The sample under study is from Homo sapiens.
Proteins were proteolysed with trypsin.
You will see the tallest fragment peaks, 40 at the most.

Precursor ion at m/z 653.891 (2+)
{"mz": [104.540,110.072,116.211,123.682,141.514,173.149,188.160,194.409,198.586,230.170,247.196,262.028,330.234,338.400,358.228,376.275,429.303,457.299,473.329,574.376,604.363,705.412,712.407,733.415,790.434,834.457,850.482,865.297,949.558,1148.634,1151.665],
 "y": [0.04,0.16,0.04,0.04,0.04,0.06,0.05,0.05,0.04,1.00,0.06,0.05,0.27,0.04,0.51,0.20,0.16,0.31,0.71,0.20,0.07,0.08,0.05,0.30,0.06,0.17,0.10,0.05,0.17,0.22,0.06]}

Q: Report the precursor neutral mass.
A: 1305.767 Da, where the mass equals 2 times (m/z − 1.00728).

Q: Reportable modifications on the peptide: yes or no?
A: Yes. Modification list: a TMT 6/10/11-plex tag on the N-terminus and a TMT 6/10/11-plex tag on K7.

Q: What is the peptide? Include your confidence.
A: [+229.1629]-QVFETPK[+229.1629]
Match probability: 99%
Not ruled out: n/a

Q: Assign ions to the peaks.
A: y1 (376.275) | y2 (473.329) | y3 (574.376) | y5 (850.482) | y6 (949.558) | b1 (358.228) | b2 (457.299) | b3 (604.363) | b4 (733.415) | b5 (834.457) | a1 (330.234) | a2 (429.303) | a4 (705.412) | whole tag (230.170)

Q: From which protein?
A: Serine/threonine-protein kinase 33 (STK33, Q9BYT3), residues 180 to 186.

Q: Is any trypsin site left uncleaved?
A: Missed cleavages: none.

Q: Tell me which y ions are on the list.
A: y1, y2, y3, y5 and y6.